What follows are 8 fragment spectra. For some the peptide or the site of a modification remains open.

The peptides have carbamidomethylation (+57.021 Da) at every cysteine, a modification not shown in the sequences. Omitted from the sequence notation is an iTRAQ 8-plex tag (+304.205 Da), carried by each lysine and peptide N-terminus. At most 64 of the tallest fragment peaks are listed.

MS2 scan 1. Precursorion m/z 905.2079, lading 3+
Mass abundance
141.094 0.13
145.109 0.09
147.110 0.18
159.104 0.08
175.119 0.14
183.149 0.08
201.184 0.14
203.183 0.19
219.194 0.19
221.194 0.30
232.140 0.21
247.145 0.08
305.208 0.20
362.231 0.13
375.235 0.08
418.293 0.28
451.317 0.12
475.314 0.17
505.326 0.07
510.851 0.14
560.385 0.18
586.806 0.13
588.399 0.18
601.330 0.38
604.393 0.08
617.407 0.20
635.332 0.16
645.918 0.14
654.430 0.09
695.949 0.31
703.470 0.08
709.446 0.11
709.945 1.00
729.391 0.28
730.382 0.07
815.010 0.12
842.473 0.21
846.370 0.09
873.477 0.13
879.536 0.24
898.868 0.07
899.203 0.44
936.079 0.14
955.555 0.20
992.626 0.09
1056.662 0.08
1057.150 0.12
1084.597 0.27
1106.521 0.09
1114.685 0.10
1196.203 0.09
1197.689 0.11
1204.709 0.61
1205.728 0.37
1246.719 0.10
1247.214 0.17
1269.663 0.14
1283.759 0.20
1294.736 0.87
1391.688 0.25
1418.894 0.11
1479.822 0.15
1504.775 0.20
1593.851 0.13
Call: GLIKVNGQPIELIQPESLR with an M+1 precursor
Confidence: almost certain, 99%
Alternatives: none in contention
Intensity explained: 56%
Fragment assignments:
ion	m/z
y1	175.119
y3	375.235
y5	601.330
y6	729.391
y7	842.473
y8	955.555
y9	1084.597
y10	1197.689
y11	1294.736
y13	1479.822
y14	1593.851
b1	362.231
b2	475.314
b3	588.399
b4^2	510.851
b5^2	560.385
b6^2	617.407
b7^2	645.918
b8	1418.894
b8^2	709.945
b10^2	815.010
b11^2	879.536
b12^2	936.079
b13^2	992.626
b14^2	1056.662
b17-NH3^2	1204.709
precursor-H2O^3	898.868
precursor-NH3^3	899.203

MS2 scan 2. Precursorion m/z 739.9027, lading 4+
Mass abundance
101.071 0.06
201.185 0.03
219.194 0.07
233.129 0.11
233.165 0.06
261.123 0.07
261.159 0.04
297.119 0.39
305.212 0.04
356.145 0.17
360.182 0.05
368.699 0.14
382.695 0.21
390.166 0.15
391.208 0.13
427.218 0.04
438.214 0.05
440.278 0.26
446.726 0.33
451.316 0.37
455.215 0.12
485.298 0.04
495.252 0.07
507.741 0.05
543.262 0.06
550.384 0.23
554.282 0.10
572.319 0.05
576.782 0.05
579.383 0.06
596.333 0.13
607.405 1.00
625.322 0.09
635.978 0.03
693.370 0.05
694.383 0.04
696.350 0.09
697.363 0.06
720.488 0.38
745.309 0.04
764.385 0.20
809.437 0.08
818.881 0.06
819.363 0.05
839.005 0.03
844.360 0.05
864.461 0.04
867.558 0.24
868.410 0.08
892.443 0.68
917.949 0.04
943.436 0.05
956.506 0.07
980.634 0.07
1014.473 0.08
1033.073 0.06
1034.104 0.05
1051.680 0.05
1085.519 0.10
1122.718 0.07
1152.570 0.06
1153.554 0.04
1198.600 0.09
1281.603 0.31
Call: Q(-nh3)GQYQPYEPEEVVAALFIGVK
Confidence: less likely, 35%
Alternatives: QGQ(-nh3)YQPYEPEEVVAALFIGVK [less likely, 35%]
Positional isomers that this scan does not fully resolve.
Fragment assignments under the best match:
ion	m/z
y1	451.316
y2	550.384
y3	607.405
y4	720.488
y5	867.558
y6	980.634
y7	1051.680
y8	1122.718
y16^2	1033.073
b4	764.385
b5	892.443
b7	1152.570
b8	1281.603
PY-CO internal	233.129
LF-CO internal	233.165
PY internal	261.123
LF internal	261.159
EPE internal	356.145
PYE internal	390.166
PEEV internal	455.215
PEEVV internal	554.282
imm(Q)	101.071
whole tag	305.212

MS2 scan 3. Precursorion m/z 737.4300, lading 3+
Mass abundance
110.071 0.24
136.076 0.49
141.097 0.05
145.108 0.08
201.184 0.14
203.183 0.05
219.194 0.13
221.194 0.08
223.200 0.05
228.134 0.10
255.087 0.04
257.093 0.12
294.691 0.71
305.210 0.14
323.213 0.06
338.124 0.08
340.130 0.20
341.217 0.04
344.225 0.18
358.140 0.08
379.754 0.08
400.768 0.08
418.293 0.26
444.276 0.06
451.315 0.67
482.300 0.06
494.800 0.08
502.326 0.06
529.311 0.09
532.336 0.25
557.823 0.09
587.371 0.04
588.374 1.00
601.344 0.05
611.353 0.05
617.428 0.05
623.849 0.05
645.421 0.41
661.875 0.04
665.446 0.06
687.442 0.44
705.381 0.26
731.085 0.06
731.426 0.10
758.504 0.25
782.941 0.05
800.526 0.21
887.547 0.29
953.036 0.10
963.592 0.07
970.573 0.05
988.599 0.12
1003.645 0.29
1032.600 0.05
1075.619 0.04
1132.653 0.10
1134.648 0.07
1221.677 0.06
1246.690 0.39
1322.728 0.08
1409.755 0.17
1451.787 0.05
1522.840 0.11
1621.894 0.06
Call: LNILETSGNYLVHK with an M+1 precursor
Confidence: almost certain, 99%
Alternatives: none in contention
Intensity explained: 75%
Fragment assignments:
ion	m/z
y1	451.315
y2	588.374
y2^2	294.691
y3	687.442
y3^2	344.225
y4	800.526
y4^2	400.768
y5	963.592
y5^2	482.300
y7	1134.648
y8	1221.677
y8^2	611.353
y9	1322.728
y9^2	661.875
y10	1451.787
y11^2	782.941
b1	418.293
b2	532.336
b3	645.421
b4	758.504
b5	887.547
b6	988.599
b7	1075.619
b8	1132.653
b9	1246.690
b10	1409.755
b11	1522.840
b12	1621.894
b6-H2O	970.573
a3	617.428
precursor-H2O^3	731.085
precursor-NH3^3	731.426
NI internal	228.134
NIL internal	341.217
imm(H)	110.071
imm(Y)	136.076
whole tag	305.210

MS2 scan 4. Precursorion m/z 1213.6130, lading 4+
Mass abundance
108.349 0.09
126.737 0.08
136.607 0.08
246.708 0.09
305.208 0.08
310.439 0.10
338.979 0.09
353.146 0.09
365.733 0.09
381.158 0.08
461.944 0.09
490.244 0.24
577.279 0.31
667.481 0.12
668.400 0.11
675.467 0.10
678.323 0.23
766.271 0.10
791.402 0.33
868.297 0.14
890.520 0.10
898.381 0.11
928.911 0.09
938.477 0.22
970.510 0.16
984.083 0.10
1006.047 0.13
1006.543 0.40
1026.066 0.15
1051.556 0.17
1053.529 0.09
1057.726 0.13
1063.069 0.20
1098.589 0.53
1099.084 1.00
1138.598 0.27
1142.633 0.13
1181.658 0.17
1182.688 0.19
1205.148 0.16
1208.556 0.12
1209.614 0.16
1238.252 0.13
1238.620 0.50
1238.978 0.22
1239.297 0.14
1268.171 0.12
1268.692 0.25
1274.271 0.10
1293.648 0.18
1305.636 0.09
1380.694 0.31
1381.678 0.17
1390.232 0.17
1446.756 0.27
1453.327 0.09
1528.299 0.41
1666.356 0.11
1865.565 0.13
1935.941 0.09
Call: TFIEYAIDYSKANAPLEQDLYSDDVGNASLFLTSPM(ox)AR with an M+1 precursor
Confidence: about even, 50%
Alternatives: TFIEYAIDYSKANAPLEQ(deam)DLYSDDVGNASLFLTSPM(ox)AR [less likely, 30%]
A deamidated peptide is hard to tell from a heavier isotope of the unmodified one.
Fragment assignments under the best match:
ion	m/z
y4	490.244
y5	577.279
y6	678.323
y7	791.402
y8	938.477
y9	1051.556
y10	1138.598
y11	1209.614
y13	1380.694
b7	1142.633
b12^2	1006.047
b13^2	1063.069
b14^2	1098.589
b17^2	1268.171
y12-H2O	1305.636
b12^2 13C	1006.543
b14^2 13C	1099.084

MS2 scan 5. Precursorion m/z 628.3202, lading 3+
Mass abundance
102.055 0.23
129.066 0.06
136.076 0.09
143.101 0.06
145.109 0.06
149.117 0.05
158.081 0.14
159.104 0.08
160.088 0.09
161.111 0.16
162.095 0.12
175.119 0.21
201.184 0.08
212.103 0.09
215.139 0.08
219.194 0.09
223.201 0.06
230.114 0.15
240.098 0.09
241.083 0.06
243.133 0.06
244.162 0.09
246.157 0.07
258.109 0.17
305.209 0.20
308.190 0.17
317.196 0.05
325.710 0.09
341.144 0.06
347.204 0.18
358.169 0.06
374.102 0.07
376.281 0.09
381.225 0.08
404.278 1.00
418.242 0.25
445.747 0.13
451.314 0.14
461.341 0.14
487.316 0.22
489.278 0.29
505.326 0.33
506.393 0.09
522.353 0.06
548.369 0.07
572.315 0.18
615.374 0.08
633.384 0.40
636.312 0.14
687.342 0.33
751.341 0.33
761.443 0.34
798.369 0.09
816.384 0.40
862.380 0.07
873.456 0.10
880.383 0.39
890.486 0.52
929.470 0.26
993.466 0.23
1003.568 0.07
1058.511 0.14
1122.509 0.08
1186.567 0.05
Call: VTQQELQ(deam)DM(ox)AATAR
Confidence: almost certain, 99%
Alternatives: none in contention
Mass error: -1.1 ppm; Intensity explained: 74%
Fragment assignments:
ion	m/z
y1	175.119
y2	246.157
y3	347.204
y4	418.242
y5	489.278
y6	636.312
y7	751.341
y8	880.383
y9	993.466
y10	1122.509
b1	404.278
b2	505.326
b3	633.384
b4	761.443
b5	890.486
b6	1003.568
y6-CH4SO	572.315
y7-CH4SO	687.342
y8-CH4SO	816.384
y8-H2O	862.380
y9-CH4SO	929.470
y10-CH4SO	1058.511
y11-CH4SO	1186.567
b2-H2O	487.316
b3-H2O	615.374
b5-NH3	873.456
a1	376.281
TQ-H2O internal	212.103
EL-CO internal	215.139
TQ internal	230.114
QE-H2O internal	240.098
EL internal	243.133
QE internal	258.109
TQQ internal	358.169
imm(E)	102.055

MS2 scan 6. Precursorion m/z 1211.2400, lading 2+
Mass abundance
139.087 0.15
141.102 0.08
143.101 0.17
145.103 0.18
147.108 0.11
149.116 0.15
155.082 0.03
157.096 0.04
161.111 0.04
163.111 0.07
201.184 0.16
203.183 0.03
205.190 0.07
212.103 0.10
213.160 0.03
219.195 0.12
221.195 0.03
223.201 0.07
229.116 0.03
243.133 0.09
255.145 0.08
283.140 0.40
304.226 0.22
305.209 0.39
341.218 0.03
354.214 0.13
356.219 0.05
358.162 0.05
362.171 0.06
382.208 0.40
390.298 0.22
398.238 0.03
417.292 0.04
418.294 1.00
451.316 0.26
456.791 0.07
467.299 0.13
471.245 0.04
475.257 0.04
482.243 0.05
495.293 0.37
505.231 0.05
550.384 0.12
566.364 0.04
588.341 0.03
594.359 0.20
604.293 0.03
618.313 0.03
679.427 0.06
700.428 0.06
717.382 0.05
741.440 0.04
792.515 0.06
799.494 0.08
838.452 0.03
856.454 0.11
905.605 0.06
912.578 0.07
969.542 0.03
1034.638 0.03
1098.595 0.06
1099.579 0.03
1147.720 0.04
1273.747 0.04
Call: IPGGAVLVFDLELLEVK with an M+1 precursor
Confidence: almost certain, 99%
Alternatives: none in contention
Intensity explained: 56%
Fragment assignments:
ion	m/z
y1	451.316
y2	550.384
y3	679.427
y4	792.515
y6	1034.638
y7	1147.720
b1	418.294
b5	700.428
b6	799.494
b7	912.578
b10	1273.747
a1	390.298
PGG internal	212.103
PGGA internal	283.140
GAVL internal	341.218
LEL internal	356.219
DLE internal	358.162
VFD internal	362.171
PGGAV internal	382.208
DLEL internal	471.245
LVFD internal	475.257
PGGAVL internal	495.293
FDLE internal	505.231
whole tag	305.209

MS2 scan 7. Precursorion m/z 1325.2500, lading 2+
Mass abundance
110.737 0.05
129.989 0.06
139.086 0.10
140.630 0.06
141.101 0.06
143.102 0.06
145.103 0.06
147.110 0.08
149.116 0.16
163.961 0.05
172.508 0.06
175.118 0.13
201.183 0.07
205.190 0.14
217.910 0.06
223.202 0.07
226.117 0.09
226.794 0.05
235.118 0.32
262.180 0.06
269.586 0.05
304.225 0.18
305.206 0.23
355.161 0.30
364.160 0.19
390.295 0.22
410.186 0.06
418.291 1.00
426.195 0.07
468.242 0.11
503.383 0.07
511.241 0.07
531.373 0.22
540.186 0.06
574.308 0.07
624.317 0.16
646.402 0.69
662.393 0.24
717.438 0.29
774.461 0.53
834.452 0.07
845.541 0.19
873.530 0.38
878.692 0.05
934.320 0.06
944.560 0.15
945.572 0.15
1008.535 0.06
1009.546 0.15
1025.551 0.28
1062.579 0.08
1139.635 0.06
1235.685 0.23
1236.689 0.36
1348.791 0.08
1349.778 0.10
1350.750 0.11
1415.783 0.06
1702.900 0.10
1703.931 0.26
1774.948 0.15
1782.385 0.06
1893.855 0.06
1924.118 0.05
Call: LLDAGVAPQEIPLPHEFLINR with an M+3 precursor
Confidence: highly likely, 95%
Alternatives: none in contention
Intensity explained: 63%
Fragment assignments:
ion	m/z
y1	175.118
y5	662.393
y8	1025.551
y10	1235.685
y11	1348.791
y14	1702.900
b1	418.291
b2	531.373
b3	646.402
b4	717.438
b5	774.461
b6	873.530
b7	944.560
b20^2	1236.689
y8-NH3	1008.535
a1	390.295
a2	503.383
PQ internal	226.117
PH internal	235.118
PQE internal	355.161
PHE internal	364.160
APQE internal	426.195
PQEI internal	468.242
y8-NH3 13C	1009.546

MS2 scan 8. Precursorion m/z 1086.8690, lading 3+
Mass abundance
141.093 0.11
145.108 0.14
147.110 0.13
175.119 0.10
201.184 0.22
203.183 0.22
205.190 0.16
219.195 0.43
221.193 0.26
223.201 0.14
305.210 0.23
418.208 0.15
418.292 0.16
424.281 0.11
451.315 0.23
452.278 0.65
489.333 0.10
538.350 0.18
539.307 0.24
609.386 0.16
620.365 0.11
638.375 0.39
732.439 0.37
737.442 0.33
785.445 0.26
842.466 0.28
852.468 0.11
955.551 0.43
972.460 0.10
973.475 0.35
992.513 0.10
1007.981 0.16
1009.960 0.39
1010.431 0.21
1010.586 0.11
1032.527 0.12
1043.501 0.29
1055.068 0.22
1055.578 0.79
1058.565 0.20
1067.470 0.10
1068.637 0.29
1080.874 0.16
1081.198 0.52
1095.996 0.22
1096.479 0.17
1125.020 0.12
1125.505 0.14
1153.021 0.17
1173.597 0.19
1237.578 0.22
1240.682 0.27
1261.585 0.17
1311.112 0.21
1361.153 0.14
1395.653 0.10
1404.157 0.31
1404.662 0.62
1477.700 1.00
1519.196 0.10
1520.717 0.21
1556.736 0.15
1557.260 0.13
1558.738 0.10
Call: FSVFGLIGDGTSYSEGAAYGTDQASK + a sodium ion in place of a proton (+21.982 Da) (site open)
Confidence: highly likely, 90%
Alternatives: none in contention
Fragment assignments:
ion	m/z
y1	451.315
y2	538.350
y3	609.386
y4	737.442
y5	852.468
y8	1173.597
y17^2	1009.960
y18^2	1067.470
y22^2	1237.578
y23^2	1311.112
y25^2	1404.157
b1	452.278
b2	539.307
b3	638.375
b4	785.445
b5	842.466
b6	955.551
b7	1068.637
b9	1240.682
y25-NH3^2	1395.653
b3-H2O	620.365
a1	424.281
precursor-NH3^3	1081.198
whole tag	305.210
y25^2 13C	1404.662

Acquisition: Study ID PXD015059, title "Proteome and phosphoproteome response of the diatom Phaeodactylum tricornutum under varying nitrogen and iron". The sample originates from Phaeodactylum tricornutum. Enzymatic digestion was performed using trypsin. MS instrument: LTQ Orbitrap Velos.